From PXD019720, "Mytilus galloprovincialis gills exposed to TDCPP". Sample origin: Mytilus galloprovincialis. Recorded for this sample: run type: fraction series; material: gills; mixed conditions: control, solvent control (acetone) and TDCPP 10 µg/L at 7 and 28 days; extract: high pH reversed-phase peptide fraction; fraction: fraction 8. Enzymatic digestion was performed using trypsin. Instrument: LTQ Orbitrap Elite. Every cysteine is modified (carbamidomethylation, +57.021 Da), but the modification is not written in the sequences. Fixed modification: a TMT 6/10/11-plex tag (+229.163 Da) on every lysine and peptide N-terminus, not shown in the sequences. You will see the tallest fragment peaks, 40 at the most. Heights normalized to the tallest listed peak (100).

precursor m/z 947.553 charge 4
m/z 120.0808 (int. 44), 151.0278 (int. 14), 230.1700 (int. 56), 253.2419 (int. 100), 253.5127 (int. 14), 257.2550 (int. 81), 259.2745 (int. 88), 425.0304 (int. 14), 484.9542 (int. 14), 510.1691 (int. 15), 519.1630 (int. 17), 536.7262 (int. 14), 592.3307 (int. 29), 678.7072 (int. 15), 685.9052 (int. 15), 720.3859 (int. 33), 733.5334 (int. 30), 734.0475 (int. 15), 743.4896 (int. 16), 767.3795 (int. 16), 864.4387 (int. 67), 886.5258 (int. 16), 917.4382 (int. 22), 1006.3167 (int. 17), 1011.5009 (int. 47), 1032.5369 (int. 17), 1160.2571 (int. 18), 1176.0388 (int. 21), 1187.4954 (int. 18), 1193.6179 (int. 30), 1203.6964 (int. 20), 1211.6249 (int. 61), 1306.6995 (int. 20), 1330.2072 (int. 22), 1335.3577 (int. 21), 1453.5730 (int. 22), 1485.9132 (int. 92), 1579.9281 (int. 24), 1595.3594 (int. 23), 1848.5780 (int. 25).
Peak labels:
- 733.5334: y2+
- 1485.9132: y8+
- 592.3307: b3+
- 720.3859: b4+
- 864.4387: b6+
- 1011.5009: b7+
- 1211.6249: b9+
- 1193.6179: b9-H2O+
- 1306.6995: b10-H2O+
- 120.0808: imm. F
- 230.1700: whole tag
Rank 1: NTFQSGFLSILYSIGSKPLQIWDKK
Confidence in the match: 90%
Modifications: only the fixed ones
Formula: C167[13C]16H288N36[15N]4O45
Theoretical neutral mass: 3786.1895 Da
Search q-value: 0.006
Protein: CFA20 domain-containing protein (MGAL_10B003809, A0A8B6G720)
Protein's organism: Mytilus galloprovincialis
Neutral mass: 3786.183 Da